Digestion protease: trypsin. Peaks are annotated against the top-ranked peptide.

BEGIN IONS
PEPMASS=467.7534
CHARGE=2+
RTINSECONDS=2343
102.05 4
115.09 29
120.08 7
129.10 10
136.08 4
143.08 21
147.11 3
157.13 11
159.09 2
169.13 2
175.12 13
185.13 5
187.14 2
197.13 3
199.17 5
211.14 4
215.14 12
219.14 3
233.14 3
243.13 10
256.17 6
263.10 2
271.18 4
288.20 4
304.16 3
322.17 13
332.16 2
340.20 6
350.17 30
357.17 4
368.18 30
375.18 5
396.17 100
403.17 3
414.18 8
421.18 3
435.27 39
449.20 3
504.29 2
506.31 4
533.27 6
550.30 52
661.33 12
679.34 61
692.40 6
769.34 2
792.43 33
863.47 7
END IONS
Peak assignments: Imm-E 102.05, a2 115.09, Imm-F 120.08, b2 143.08, y1 175.12, int. AI 185.13, int. IE-CO 215.14, int. IE 243.13, b3 256.17, int. DF 263.10, y2-NH3 271.18, y2 288.20, y3 435.27, y4-NH3 533.27, y4 550.30, y5-H2O 661.33, y5 679.34, y6 792.43, y7 863.47
Proposed peptide: AAIEDFLR, probability 0.65; AAEIDFLR, probability 0.05
These differ by one swap of neighbours.
Neutral mass: 933.492 Da